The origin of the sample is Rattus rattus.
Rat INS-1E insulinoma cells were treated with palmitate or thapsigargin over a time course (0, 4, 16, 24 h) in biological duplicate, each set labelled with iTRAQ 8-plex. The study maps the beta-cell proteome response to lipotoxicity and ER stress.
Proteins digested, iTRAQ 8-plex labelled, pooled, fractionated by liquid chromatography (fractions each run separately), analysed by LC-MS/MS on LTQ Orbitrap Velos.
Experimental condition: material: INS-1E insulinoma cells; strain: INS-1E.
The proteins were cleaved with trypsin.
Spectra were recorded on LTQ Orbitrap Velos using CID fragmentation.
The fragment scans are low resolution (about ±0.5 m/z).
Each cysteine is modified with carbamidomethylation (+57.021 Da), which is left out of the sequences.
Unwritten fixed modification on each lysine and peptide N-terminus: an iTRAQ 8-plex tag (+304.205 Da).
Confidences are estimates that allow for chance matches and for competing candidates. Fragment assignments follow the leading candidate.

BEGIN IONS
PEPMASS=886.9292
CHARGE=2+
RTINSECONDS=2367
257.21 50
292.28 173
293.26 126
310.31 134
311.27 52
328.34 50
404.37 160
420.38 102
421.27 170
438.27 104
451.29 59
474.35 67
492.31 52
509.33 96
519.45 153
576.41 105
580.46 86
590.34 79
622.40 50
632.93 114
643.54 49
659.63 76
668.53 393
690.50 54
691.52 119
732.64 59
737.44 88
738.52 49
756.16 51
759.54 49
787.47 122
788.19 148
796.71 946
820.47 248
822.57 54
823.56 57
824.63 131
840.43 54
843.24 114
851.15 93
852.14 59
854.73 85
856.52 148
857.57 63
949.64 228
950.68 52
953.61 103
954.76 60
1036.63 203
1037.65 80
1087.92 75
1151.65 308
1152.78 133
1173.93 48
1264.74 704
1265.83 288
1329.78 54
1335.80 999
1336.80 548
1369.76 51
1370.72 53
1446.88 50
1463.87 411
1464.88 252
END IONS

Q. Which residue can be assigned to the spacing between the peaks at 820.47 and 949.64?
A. For a gap of 129.17, the match is glutamate (E), with residue mass 129.04.

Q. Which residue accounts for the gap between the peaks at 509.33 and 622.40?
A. The distance between the peaks is 113.07, which fits the residue mass of leucine or isoleucine (L/I), 113.08.

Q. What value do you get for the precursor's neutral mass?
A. 1771.844 Da, from (m/z − 1.00728) × 2.

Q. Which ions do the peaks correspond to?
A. 310.31 -> y2 +QY, 438.27 -> y3 +Q, 509.33 -> y4 +A, 622.40 -> y5 +L, 737.44 -> y6 +D, 824.63 -> y7 +S, 953.61 -> y8 +E, 1369.76 -> y12, 404.37 -> b1 +V, 519.45 -> b2 +D, 590.34 -> b3 +A, 691.52 -> b4 +T, 820.47 -> b5 +E, 949.64 -> b6 +E, 1036.63 -> b7 +S, 1151.65 -> b8 +D, 1264.74 -> b9 +L, 1335.80 -> b10 +A, 1463.87 -> b11 +Q, 292.28 -> y2-H2O, 420.38 -> y3-H2O, 421.27 -> y3-NH3, 492.31 -> y4-NH3, 1446.88 -> b11-NH3, 738.52 -> y6 isotope, 950.68 -> b6 isotope, 954.76 -> y8 isotope, 1037.65 -> b7 isotope, 1152.78 -> b8 isotope, 1265.83 -> b9 isotope, 1336.80 -> b10 isotope, 1370.72 -> y12 isotope, 1464.88 -> b11 isotope

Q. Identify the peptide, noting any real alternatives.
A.
1) VDATEESDLAQQY	99%

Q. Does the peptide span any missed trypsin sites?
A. No site was missed.

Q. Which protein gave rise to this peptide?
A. Protein disulfide-isomerase (P4hb, P04785, Rattus norvegicus), residues 84 to 96.

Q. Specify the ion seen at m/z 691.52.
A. m/z 691.52 corresponds to b4, i.e. the first 4 residues (VDAT), charge 1+.